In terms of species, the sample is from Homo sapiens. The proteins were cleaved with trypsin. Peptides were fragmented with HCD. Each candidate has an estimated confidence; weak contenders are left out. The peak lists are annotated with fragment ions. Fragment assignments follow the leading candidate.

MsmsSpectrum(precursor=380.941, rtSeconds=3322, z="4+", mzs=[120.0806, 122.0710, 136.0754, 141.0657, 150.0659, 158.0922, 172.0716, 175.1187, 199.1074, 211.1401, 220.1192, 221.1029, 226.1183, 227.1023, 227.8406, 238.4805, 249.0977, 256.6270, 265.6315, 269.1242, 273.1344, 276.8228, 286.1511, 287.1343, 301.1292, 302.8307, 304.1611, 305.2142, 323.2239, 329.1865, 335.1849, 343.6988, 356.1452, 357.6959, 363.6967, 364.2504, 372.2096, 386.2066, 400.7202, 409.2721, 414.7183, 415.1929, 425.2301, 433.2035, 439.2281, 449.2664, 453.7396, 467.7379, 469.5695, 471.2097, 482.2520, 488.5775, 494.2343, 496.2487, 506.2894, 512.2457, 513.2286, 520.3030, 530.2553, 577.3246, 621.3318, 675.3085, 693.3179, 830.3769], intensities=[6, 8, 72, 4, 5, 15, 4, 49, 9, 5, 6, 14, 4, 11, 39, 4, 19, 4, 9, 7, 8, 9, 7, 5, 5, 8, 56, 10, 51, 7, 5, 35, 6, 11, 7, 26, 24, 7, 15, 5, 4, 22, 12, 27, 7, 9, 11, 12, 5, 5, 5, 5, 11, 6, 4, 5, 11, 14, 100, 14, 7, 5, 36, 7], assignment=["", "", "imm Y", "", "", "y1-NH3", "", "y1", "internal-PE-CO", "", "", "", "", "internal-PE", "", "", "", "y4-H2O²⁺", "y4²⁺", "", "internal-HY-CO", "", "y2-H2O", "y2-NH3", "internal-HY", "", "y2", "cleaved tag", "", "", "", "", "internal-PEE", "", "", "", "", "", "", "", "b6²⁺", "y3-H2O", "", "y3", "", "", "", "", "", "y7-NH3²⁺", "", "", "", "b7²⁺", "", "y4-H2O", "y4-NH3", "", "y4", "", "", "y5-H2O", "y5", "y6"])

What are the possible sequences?
1. [+304.2071]-GGGSQHYPEER	0.99